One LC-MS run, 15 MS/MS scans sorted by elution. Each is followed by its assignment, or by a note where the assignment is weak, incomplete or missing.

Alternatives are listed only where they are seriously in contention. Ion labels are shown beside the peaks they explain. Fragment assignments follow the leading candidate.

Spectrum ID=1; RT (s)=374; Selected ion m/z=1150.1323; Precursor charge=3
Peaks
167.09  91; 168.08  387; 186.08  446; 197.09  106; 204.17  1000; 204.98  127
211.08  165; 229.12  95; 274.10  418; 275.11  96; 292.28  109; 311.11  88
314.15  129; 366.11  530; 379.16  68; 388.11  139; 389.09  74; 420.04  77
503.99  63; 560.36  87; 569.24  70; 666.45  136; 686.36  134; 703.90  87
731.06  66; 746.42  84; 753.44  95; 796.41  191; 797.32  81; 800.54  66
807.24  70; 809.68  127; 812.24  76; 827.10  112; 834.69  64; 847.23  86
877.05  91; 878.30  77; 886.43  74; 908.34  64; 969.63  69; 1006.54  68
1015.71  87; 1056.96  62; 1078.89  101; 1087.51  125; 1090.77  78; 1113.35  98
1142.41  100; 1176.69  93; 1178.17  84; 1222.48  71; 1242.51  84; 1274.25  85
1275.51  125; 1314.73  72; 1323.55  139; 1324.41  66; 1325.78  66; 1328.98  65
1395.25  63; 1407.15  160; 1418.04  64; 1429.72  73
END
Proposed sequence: unidentified

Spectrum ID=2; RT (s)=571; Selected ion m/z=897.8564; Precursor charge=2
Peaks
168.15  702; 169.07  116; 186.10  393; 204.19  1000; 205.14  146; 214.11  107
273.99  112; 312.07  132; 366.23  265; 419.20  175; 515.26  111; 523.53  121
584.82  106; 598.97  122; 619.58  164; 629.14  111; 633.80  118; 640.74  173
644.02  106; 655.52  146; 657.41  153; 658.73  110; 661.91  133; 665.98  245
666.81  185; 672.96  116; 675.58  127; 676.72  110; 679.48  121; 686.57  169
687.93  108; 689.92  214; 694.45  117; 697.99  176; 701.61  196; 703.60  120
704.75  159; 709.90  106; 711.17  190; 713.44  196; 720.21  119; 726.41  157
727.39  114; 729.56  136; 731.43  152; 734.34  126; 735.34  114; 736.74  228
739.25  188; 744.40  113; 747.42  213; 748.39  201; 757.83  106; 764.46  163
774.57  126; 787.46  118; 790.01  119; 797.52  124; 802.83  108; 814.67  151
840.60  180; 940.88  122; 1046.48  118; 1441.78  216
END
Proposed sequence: none found

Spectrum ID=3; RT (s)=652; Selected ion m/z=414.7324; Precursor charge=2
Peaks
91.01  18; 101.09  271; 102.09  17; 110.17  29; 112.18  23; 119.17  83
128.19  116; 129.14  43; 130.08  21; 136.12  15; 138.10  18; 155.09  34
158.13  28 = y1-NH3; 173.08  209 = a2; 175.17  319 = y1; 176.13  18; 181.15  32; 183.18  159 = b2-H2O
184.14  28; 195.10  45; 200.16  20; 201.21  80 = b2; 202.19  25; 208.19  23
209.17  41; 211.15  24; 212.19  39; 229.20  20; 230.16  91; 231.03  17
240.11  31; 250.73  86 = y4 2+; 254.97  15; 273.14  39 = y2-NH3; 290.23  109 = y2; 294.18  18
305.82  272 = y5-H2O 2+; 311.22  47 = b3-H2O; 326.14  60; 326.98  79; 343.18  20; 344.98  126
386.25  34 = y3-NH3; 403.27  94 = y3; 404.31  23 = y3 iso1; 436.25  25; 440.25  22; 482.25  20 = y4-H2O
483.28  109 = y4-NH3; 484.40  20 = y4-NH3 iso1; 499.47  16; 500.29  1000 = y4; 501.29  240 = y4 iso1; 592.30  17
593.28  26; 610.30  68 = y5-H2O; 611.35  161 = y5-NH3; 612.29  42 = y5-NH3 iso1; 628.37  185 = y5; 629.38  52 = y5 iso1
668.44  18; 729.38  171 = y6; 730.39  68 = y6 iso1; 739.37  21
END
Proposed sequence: VTQPLDR - 0.98
Elemental formula: C35H61N11O12 | Precursor error: +0.2 ppm | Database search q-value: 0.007 | Stretches of unproven order: none

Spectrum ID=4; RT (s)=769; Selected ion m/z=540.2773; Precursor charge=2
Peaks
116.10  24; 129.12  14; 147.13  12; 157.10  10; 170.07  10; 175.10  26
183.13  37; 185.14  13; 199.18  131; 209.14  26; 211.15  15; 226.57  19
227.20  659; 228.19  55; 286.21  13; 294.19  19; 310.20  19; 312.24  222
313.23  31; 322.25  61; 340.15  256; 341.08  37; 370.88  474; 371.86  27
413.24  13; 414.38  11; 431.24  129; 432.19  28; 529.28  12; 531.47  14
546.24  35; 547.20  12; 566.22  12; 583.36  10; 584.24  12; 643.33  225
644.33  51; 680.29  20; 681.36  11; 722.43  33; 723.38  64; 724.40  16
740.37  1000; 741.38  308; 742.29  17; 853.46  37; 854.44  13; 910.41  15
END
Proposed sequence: unassigned

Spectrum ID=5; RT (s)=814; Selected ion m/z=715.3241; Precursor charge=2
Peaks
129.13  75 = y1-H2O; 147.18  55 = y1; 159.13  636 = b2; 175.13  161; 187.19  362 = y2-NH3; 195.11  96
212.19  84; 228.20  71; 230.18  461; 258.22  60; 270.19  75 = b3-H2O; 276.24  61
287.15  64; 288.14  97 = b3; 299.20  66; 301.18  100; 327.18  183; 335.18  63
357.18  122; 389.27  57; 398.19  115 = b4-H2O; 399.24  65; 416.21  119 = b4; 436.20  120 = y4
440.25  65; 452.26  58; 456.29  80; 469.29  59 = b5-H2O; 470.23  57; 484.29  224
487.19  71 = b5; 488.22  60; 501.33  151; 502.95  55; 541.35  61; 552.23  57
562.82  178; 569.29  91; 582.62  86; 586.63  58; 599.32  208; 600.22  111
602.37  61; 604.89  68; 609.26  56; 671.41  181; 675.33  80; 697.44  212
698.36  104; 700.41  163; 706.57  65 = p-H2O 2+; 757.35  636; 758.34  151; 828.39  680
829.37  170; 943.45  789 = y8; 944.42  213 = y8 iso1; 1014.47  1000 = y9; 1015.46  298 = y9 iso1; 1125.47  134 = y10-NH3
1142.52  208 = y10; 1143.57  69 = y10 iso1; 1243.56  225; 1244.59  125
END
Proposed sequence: TGEKAFKCEECGK - 0.85
Elemental formula: C59H96N16O21S2 | Precursor error: -2.9 ppm | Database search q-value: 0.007 | Stretches of unproven order: T1-G2, F6-E9, E10-G12

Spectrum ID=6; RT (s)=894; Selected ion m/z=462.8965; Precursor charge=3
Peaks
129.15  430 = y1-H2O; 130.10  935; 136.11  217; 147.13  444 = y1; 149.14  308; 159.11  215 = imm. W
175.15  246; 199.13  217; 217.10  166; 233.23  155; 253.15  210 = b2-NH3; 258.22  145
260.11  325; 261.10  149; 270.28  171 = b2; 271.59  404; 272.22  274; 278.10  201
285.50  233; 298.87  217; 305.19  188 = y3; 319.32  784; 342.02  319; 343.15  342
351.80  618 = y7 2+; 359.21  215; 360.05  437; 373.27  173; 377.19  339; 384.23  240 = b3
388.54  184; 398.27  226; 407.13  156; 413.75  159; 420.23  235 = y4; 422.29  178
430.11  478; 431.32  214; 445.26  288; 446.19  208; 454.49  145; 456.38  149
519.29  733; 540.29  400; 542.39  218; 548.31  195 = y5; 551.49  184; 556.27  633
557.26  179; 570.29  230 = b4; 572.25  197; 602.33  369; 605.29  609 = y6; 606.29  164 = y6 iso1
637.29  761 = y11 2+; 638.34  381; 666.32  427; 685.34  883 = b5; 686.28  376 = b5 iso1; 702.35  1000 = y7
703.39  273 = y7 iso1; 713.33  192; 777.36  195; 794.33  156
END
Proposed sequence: LRNWDPGQDSAK - 0.99
Elemental formula: C59H91N19O20 | Precursor error: -0.8 ppm | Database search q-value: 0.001 | Stretches of unproven order: S10-A11

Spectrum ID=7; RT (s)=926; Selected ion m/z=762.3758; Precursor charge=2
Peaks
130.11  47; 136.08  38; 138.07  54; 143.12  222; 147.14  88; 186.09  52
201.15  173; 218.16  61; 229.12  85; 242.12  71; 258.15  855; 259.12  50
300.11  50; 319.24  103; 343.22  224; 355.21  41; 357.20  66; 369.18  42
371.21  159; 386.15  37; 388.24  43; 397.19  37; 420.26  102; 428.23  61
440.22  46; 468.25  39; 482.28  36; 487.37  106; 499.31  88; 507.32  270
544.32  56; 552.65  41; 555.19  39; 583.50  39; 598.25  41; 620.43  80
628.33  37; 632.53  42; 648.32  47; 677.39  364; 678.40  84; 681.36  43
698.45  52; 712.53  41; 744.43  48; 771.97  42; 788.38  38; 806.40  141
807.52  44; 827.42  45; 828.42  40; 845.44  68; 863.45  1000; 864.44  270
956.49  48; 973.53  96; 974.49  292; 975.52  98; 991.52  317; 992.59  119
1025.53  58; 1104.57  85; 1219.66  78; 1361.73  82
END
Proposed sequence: no confident match

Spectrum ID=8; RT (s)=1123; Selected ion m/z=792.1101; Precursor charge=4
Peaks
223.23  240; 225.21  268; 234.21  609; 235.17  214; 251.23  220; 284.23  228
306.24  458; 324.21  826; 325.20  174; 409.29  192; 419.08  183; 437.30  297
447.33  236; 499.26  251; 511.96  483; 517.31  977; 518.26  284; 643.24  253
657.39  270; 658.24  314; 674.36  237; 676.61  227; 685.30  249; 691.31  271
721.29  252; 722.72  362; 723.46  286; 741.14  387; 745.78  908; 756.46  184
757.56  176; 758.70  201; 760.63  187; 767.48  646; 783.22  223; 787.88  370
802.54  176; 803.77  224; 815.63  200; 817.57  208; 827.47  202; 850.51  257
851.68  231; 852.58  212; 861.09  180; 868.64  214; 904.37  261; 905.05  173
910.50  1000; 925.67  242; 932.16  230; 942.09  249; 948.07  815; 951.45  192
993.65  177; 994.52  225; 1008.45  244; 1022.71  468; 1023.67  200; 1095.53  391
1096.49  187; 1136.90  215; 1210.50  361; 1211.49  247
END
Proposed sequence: not identified

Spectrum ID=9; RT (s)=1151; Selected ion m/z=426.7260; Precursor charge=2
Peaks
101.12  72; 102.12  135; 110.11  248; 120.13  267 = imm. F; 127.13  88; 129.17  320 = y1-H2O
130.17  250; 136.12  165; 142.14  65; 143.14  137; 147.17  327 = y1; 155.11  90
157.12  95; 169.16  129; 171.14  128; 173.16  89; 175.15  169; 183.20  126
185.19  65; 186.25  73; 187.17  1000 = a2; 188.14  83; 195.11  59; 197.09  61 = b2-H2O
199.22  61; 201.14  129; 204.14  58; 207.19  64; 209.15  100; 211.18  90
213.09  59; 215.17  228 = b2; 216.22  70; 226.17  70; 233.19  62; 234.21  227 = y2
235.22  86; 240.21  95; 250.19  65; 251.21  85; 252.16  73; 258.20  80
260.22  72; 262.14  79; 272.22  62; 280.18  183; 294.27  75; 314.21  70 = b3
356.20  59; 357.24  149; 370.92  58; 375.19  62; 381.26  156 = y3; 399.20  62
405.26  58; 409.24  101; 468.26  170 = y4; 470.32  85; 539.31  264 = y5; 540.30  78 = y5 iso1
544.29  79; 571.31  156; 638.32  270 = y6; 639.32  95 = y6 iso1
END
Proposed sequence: DVVASFSK - 0.95
Elemental formula: C38H61N9O13 | Precursor error: -1.7 ppm | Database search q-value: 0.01 | Stretches of unproven order: D1-V2

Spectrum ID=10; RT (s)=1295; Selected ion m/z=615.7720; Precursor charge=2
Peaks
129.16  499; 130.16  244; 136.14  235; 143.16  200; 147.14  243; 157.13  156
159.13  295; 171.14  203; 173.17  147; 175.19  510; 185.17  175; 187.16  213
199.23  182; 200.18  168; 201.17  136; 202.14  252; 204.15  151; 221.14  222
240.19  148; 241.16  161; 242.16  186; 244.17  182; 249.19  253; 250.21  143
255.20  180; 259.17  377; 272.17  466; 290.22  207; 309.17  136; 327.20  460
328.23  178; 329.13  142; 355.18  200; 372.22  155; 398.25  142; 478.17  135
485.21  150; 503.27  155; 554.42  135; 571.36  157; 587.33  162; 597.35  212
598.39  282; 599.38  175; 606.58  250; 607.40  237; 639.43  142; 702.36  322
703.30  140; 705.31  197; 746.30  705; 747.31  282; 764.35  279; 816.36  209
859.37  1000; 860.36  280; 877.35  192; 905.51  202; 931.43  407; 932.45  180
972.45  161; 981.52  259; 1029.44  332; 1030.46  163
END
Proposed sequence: unassigned

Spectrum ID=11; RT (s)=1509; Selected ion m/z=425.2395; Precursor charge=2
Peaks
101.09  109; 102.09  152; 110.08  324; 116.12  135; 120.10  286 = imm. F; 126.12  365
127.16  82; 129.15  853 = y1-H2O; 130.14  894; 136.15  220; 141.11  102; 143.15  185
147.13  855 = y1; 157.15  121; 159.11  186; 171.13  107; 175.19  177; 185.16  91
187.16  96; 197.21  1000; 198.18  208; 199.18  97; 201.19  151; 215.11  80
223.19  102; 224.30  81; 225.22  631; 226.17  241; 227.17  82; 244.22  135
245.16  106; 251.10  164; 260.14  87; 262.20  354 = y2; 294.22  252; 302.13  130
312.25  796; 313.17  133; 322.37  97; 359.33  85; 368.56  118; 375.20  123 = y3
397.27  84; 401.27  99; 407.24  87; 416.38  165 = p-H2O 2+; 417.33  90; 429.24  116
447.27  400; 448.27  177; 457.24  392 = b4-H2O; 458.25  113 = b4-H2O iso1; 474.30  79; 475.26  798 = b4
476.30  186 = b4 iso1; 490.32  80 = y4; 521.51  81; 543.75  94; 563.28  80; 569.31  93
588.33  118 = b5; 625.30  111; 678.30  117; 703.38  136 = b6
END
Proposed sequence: IFVDLDK - 0.60

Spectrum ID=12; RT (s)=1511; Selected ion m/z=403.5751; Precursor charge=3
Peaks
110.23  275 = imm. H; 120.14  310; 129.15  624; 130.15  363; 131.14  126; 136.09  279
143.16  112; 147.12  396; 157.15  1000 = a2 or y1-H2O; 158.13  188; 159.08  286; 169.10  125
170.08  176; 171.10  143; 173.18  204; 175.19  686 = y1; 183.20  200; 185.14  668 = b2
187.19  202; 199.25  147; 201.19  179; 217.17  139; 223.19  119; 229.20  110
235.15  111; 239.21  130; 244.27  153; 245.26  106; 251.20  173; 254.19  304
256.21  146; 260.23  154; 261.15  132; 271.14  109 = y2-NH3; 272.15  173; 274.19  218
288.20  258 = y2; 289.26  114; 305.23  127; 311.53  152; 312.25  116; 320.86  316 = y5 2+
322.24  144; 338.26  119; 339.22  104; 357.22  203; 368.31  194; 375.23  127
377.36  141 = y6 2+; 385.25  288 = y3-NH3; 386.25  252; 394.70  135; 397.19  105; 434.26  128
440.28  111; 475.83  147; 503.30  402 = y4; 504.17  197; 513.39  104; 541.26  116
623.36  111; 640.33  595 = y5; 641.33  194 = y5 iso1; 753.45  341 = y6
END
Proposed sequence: ALGTLLHTNLR - 0.90
Elemental formula: C53H93N17O15 | Precursor error: -0.2 ppm | Stretches of unproven order: A1-L2, G3-L5, T8-N9

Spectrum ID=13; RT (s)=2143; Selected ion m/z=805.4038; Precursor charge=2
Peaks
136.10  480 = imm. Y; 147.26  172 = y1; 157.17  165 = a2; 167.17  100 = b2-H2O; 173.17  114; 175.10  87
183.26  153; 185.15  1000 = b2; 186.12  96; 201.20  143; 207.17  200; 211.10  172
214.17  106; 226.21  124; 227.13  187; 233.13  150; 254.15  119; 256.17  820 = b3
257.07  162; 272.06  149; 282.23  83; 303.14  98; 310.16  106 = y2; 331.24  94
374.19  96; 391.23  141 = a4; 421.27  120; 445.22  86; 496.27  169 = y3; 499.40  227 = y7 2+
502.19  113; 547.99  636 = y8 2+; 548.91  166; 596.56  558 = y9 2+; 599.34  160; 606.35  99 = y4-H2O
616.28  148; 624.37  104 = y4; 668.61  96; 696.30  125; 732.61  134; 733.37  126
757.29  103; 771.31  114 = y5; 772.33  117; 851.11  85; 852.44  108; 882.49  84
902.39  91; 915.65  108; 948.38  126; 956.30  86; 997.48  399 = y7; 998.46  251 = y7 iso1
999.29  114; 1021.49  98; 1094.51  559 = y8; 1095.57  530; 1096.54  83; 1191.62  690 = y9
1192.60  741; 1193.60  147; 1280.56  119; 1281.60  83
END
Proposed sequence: LAAYPPPEFQWYK - 0.99
Elemental formula: C81H108N16O19 | Precursor error: -2.9 ppm | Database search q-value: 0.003 | Stretches of unproven order: L1-A2, P7-E8

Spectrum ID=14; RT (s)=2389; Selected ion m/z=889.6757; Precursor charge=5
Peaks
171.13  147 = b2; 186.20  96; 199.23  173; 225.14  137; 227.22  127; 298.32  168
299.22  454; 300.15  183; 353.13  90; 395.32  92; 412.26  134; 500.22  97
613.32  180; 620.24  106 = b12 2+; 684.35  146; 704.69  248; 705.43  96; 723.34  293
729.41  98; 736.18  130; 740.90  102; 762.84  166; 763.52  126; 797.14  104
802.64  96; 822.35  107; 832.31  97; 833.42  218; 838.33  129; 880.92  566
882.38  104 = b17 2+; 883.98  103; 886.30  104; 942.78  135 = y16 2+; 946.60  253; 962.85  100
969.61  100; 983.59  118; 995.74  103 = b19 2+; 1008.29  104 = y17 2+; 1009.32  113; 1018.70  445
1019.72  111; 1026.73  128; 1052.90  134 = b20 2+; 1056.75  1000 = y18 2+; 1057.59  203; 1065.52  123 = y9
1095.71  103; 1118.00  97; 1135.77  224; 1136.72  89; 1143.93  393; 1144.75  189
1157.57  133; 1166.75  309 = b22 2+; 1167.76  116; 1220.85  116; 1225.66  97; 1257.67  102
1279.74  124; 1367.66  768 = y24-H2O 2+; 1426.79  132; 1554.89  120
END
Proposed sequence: VAEVLAGEGHLYSRIPALLNTQPMLQLEYTATDRHPQALK - 0.90
Elemental formula: C198H319N55O59S | Precursor error: +1.1 ppm | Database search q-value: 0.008 | Stretches of unproven order: V1-A2, E3-Y12, S13-A17, T21-Q22, L25-A31, T32-K40

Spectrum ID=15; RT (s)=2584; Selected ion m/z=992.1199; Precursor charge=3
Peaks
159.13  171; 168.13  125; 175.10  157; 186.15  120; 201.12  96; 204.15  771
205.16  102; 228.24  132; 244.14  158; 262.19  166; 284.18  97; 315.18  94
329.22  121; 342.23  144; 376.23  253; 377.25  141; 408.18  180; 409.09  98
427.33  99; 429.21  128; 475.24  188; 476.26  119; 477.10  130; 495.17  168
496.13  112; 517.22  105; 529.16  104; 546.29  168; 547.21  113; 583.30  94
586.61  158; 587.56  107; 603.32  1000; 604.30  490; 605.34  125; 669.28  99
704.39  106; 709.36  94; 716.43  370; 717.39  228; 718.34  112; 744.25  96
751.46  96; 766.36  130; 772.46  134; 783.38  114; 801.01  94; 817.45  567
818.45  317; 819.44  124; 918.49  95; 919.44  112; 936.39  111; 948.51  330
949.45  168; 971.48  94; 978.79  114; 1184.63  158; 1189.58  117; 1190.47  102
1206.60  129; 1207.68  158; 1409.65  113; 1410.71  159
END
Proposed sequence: no peptide assigned

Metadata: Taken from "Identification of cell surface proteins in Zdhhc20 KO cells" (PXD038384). Sample species: Mus musculus. Sample conditions: material: pancreatic cancer cells; genotype: wild type (parental); extract: cell surface biotinylation enrichment. Enzymatic digestion was performed using trypsin. Tandem mass spectra were obtained on Orbitrap Fusion Lumos by means of HCD fragmentation. Low-resolution MS/MS; allow 0.5 m/z on fragment masses.